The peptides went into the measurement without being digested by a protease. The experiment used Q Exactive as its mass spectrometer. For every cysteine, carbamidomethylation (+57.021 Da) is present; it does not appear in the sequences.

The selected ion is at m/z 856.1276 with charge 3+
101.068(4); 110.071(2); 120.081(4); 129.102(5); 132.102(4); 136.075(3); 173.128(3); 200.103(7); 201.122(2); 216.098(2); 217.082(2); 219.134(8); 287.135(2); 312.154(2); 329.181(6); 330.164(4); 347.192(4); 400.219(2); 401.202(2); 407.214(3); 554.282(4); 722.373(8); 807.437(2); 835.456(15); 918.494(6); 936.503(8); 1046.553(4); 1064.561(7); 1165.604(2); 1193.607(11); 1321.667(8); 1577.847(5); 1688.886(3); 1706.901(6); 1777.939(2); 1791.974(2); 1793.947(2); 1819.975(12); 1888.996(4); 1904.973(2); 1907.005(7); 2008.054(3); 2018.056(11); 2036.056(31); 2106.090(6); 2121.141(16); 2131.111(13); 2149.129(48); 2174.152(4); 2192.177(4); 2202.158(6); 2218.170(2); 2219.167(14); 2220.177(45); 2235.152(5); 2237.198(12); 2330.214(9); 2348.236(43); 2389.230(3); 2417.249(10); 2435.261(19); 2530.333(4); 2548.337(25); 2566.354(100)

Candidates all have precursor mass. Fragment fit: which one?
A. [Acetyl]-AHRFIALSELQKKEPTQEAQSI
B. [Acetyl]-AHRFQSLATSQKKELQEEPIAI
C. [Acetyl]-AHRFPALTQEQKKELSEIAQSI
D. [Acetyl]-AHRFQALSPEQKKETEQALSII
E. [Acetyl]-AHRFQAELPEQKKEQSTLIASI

Option C: [Acetyl]-AHRFPALTQEQKKELSEIAQSI.

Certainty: high
Annotation:
132.10 y1
219.13 y2
347.19 y3
407.21 b3
554.28 b4
722.37 b6
835.46 b7
936.50 b8
1064.56 b9
1193.61 b10
1321.67 b11
1577.85 b13
1706.90 b14
1819.98 b15
1907.01 b16
2036.06 b17
2149.13 b18
2220.18 b19
2348.24 b20
2435.26 b21
201.12 y2-H2O
329.18 y3-H2O
330.16 y3-NH3
400.22 y4-H2O
401.20 y4-NH3
918.49 b8-H2O
1046.55 b9-H2O
1688.89 b14-H2O
1889.00 b16-H2O
2018.06 b17-H2O
2131.11 b18-H2O
2202.16 b19-H2O
2330.21 b20-H2O
1165.60 b20-H2O^2+
2417.25 b21-H2O
1791.97 a15
2008.05 a17
2121.14 a18
2192.18 a19
2566.35 precursor
200.10 int AQ
216.10 int QS
217.08 int SE
287.14 int AQS
110.07 imm. H
120.08 imm. F